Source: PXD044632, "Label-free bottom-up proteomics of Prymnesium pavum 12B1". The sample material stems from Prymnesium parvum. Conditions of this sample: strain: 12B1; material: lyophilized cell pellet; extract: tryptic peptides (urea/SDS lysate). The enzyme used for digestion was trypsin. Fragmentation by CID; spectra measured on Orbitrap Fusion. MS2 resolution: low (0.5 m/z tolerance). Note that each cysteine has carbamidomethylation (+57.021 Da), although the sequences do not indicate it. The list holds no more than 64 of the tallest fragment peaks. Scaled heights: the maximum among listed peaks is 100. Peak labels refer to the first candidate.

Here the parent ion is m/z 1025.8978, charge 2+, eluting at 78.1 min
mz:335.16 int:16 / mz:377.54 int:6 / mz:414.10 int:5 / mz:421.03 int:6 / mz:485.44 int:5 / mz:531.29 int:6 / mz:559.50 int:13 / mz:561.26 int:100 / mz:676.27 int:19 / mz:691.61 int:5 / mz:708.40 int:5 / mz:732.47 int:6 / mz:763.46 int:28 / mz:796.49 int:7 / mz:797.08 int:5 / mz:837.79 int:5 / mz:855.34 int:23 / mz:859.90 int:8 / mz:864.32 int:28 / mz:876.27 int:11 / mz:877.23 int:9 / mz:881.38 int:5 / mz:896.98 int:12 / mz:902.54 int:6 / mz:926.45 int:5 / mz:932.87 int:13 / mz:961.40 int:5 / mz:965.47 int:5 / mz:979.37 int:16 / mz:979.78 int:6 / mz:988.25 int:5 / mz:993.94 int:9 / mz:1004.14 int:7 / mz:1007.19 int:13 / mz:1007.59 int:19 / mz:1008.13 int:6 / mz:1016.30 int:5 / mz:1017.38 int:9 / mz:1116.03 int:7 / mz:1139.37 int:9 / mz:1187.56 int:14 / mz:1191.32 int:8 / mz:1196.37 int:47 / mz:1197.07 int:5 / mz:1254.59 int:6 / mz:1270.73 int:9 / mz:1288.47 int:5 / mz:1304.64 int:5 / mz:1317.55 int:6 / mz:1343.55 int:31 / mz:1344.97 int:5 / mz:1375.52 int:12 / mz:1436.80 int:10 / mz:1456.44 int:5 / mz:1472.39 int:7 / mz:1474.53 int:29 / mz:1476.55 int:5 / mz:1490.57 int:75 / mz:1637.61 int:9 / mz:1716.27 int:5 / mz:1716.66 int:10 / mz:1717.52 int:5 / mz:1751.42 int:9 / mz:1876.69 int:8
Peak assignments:
* 335.16 = y(2)
* 561.26 = y(4)
* 676.27 = y(5)
* 763.46 = y(6)
* 864.32 = y(7)
* 979.37 = y(8)
* 1139.37 = y(9)
* 1196.37 = y(10)
* 1343.55 = y(11)
* 1474.53 = y(12)
* 1637.61 = y(13)
* 1751.42 = y(14)
* 876.27 = y(14)^2+
* 932.87 = y(15)^2+
* 414.10 = b(4)
* 708.40 = b(6)
* 855.34 = b(7)
* 1187.56 = b(10)
* 1288.47 = b(11)
* 1375.52 = b(12)
* 1490.57 = b(13)
* 1716.66 = b(15)
* 1876.69 = b(16)
* 961.40 = y(8)-H2O
* 1456.44 = y(12)-H2O
* 1717.52 = b(15) 13C
Likeliest peptide: SVLNYMM(ox)GCDTSDPECR (prob. 0.99)
Modified residues: oxidation on M7; Elemental formula: C80H127N23O32S4; Monoisotopic mass: 2049.7900 Da; Share of listed intensity explained: 66%; Bond coverage: 14 of 16; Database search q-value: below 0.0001; Protein: Uncharacterized protein (AB1Y20_017598, A0AB34JKP4); Position in protein: 30-46; Taxon: Prymnesium parvum; Neutral mass: 2049.781 Da